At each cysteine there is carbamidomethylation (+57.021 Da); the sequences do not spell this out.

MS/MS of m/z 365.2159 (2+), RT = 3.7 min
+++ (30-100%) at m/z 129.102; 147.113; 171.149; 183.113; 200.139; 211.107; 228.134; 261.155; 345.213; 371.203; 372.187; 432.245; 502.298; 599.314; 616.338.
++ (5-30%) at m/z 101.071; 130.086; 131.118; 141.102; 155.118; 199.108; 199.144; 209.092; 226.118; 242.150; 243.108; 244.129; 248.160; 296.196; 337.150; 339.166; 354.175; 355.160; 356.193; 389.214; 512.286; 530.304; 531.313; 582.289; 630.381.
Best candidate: LGGQINK (0.95)
Chemical formula: C31H56N10O10
Calculated mass: 728.4181 Da
Error: -1.2 ppm
Matched intensity: 47%
Measured neutral mass: 728.417 Da
Residues whose order the peaks leave open: none
Peak assignments:
| m/z | ion |
|---|---|
| 147.113 | y1 |
| 261.155 | y2 |
| 502.298 | y4 |
| 616.338 | y6 |
| 228.134 | b3 |
| 356.193 | b4 |
| 129.102 | y1-H2O |
| 130.086 | y1-NH3 |
| 244.129 | y2-NH3 |
| 599.314 | y6-NH3 |
| 339.166 | b4-NH3 |
| 200.139 | a3 |
| 243.108 | int(GGQ) |
| 101.071 | imm. Q |

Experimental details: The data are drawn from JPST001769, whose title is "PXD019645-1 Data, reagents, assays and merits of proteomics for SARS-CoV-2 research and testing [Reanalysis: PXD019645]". Peptides were produced with trypsin as the protease. The instrument used was Orbitrap Fusion Lumos.